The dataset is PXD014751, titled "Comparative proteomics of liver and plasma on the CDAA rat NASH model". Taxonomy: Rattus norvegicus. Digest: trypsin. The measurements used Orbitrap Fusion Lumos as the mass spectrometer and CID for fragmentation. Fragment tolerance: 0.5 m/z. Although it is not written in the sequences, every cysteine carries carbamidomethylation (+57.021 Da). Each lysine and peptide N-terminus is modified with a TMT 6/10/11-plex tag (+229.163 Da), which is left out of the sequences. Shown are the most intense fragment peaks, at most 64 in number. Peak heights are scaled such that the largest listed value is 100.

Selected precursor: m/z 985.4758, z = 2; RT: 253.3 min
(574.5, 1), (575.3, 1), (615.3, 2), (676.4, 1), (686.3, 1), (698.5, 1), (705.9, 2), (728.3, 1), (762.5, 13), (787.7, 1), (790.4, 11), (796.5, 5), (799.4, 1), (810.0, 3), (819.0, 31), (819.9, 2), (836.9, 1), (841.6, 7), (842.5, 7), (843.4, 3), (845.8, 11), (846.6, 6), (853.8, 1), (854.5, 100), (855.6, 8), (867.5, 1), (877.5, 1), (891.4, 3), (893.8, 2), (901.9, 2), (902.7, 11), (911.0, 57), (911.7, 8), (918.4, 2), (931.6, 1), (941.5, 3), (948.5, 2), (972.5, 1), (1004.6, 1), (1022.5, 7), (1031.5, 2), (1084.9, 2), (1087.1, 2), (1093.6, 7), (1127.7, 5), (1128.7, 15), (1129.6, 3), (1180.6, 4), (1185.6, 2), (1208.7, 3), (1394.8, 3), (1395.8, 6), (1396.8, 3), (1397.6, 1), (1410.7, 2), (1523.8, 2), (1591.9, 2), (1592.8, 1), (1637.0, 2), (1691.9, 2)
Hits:
  ADCTITMADSDLLALM, 90%
Modifications: only the fixed ones | Monoisotopic mass: 1968.9409 Da | Error: -2.0 ppm | Backbone bonds with an ion: 7 of 15 | Measured neutral mass: 1968.937 Da | Termini: one end was not made by the enzyme | Residues whose order the peaks leave open: A1-C3, T4-I5, S10-L12, L13-M16
What each peak is:
(574.5, 1) <?>, (575.3, 1) <?>, (615.3, 2) <?>, (676.4, 1) <?>, (686.3, 1) <?>, (698.5, 1) <?>, (705.9, 2) <?>, (728.3, 1) <?>, (762.5, 13) <y7>, (787.7, 1) <?>, (790.4, 11) <b5>, (796.5, 5) <?>, (799.4, 1) <?>, (810.0, 3) <?>, (819.0, 31) <?>, (819.9, 2) <?>, (836.9, 1) <?>, (841.6, 7) <?>, (842.5, 7) <?>, (843.4, 3) <?>, (845.8, 11) <?>, (846.6, 6) <?>, (853.8, 1) <?>, (854.5, 100) <?>, (855.6, 8) <?>, (867.5, 1) <?>, (877.5, 1) <?>, (891.4, 3) <b6>, (893.8, 2) <?>, (901.9, 2) <?>, (902.7, 11) <?>, (911.0, 57) <?>, (911.7, 8) <?>, (918.4, 2) <?>, (931.6, 1) <?>, (941.5, 3) <?>, (948.5, 2) <y9>, (972.5, 1) <?>, (1004.6, 1) <?>, (1022.5, 7) <b7>, (1031.5, 2) <?>, (1084.9, 2) <?>, (1087.1, 2) <?>, (1093.6, 7) <b8>, (1127.7, 5) <?>, (1128.7, 15) <?>, (1129.6, 3) <?>, (1180.6, 4) <?>, (1185.6, 2) <?>, (1208.7, 3) <b9>, (1394.8, 3) <y13>, (1395.8, 6) <?>, (1396.8, 3) <?>, (1397.6, 1) <?>, (1410.7, 2) <?>, (1523.8, 2) <b12>, (1591.9, 2) <?>, (1592.8, 1) <?>, (1637.0, 2) <?>, (1691.9, 2) <?>